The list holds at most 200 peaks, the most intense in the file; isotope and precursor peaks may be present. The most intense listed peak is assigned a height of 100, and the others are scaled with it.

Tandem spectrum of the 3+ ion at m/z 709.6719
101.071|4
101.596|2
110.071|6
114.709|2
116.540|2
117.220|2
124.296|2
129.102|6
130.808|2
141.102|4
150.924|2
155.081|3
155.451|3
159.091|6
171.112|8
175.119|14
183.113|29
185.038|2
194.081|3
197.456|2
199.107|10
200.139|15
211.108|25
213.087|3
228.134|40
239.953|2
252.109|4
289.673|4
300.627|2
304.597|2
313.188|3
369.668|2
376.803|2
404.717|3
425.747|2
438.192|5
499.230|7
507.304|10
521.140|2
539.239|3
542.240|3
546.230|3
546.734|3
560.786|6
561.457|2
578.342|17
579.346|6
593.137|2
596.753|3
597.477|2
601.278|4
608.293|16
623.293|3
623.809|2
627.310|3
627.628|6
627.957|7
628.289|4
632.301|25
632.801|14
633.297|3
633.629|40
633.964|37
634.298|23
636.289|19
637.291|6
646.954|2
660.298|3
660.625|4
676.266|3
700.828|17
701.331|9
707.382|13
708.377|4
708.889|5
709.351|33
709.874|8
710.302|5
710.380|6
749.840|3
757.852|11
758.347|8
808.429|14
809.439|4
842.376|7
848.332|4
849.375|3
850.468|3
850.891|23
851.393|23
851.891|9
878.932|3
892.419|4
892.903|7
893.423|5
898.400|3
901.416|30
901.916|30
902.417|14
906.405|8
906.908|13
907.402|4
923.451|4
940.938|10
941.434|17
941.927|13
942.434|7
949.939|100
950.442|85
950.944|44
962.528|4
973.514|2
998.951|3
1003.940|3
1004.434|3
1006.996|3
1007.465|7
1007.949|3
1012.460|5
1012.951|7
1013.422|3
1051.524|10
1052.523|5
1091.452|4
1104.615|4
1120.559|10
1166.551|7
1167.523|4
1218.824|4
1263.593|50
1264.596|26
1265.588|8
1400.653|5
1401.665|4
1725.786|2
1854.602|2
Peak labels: 175.119 -> y1; 507.304 -> y4; 578.342 -> y5; 289.673 -> y5^2+; 707.382 -> y6; 808.429 -> y7; 404.717 -> y7^2+; 923.451 -> y8; 1051.524 -> y9; 1166.551 -> y10; 1263.593 -> y11; 632.301 -> y11^2+; 1400.653 -> y12; 700.828 -> y12^2+; 757.852 -> y13^2+; 850.891 -> y14^2+; 901.416 -> y15^2+; 601.278 -> y15^3+; 949.939 -> y16^2+; 633.629 -> y16^3+; 228.134 -> b2; 623.293 -> y11-H2O^2+; 842.376 -> y14-NH3^2+; 892.903 -> y15-NH3^2+; 940.938 -> y16-H2O^2+; 941.434 -> y16-NH3^2+; 211.108 -> b2-NH3; 200.139 -> a2; 171.112 -> int(PT-CO); 199.107 -> int(PT); 213.087 -> int(PD); 252.109 -> int(NH); 499.230 -> int(NPTW); 539.239 -> int(TWNH); 636.289 -> int(PTWNH); 101.071 -> imm. Q; 110.071 -> imm. H; 159.091 -> imm. W; 579.346 -> y5 13C; 632.801 -> y11^2+ 13C; 633.297 -> y11^2+ 13C2; 633.964 -> y16^3+ 13C; 634.298 -> y16^3+ 13C2; 637.291 -> int(PTWNH) 13C; 701.331 -> y12^2+ 13C; 758.347 -> y13^2+ 13C; 809.439 -> y7 13C; 851.393 -> y14^2+ 13C; 851.891 -> y14^2+ 13C2; 901.916 -> y15^2+ 13C; 902.417 -> y15^2+ 13C2; 941.927 -> y16-NH3^2+ 13C; 942.434 -> y16-NH3^2+ 13C2; 950.442 -> y16^2+ 13C; 950.944 -> y16^2+ 13C2; 1052.523 -> y9 13C; 1264.596 -> y11 13C; 1401.665 -> y12 13C
Possible peptides:
- LNPTWNHPDQDTEAGFKR isolated at M+1, good
Mods: none | Molecular formula: C93H136N28O30 | Share of listed intensity explained: 73% | Cleavages seen: 14 of 17 | Observed mass: 2125.994 Da (M+1 peak) | Residues the ladder does not order: L1-N2, G15-K17

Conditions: This sample is of Homo sapiens origin. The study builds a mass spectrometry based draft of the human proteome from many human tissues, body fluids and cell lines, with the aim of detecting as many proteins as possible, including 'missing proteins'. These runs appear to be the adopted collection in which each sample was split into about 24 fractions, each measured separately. The digestion used trypsin. MS2 fragmentation method: HCD.